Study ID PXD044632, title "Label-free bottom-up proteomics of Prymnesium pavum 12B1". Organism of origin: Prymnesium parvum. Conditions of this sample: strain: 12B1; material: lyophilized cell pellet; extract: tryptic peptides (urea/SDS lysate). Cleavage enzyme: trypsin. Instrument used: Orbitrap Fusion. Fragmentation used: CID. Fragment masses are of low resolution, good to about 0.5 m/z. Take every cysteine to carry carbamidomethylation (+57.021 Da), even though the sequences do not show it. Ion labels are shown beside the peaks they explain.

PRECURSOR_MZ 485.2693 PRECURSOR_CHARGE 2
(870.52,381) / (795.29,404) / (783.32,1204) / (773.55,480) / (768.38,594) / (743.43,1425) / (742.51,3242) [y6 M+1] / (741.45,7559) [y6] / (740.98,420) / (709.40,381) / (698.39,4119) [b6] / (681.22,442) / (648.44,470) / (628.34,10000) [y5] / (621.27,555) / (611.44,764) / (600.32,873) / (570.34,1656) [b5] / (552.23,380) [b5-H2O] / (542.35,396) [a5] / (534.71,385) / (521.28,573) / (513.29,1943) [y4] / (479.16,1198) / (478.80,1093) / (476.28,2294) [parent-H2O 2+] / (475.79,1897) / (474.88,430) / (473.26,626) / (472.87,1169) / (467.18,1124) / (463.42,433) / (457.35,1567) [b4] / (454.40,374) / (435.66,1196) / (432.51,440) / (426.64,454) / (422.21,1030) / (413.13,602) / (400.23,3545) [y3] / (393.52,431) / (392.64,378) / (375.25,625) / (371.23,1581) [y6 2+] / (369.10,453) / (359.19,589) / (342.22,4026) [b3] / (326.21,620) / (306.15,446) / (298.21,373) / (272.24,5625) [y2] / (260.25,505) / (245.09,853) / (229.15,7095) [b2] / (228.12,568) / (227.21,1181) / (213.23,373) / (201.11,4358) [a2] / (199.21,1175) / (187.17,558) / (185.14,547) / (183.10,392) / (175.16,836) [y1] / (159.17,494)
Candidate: DLIDLQPR - 99%
PTMs: none; Molecular formula: C42H72N12O14; Mass error: -5.2 ppm; Backbone bonds with an ion: 6 of 7; Species: Prymnesium parvum